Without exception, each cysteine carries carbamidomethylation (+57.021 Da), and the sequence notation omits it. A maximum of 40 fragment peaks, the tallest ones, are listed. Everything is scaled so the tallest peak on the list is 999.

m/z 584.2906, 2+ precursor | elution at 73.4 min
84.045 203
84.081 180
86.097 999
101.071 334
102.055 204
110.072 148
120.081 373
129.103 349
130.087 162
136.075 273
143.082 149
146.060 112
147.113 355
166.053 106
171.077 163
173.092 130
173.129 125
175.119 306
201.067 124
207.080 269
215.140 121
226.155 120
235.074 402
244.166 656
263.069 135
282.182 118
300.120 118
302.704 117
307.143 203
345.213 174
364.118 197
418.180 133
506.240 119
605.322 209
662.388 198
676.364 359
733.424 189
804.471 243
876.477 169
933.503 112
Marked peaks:
- 147.113: y1 +K
- 244.166: y2 +P
- 345.213: y3 +T
- 662.388: y6 +GLF
- 733.424: y7 +A
- 933.503: y9 +EA
- 235.074: b2 +M(+15.99)S
- 364.118: b3 +E
- 129.103: y1-H2O
- 130.087: y1-NH3
- 226.155: y2-H2O
- 171.077: b2-CH4SO
- 300.120: b3-CH4SO
- 207.080: a2
- 143.082: internal AA
- 84.045: E-H2O immonium
- 84.081: K-NH3 immonium
- 86.097: L/I immonium
- 102.055: E immonium
- 120.081: F immonium
First choice: M(+15.99)SEAAGLFTPK (confidence 0.99)
Modifications: oxidation on M1
Formula: C51H82N12O17S
Matched intensity: 61%
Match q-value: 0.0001
Organism: Caenorhabditis elegans
Observed mass: 1166.567 Da
Order taken from the database: M1-S2, G6-F8

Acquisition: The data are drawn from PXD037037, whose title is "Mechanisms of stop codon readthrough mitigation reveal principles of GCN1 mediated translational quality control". Species in the dataset: Caenorhabditis elegans and Homo sapiens. Digestion enzyme: trypsin. Mass spectrometer Q Exactive HF, fragmentation HCD.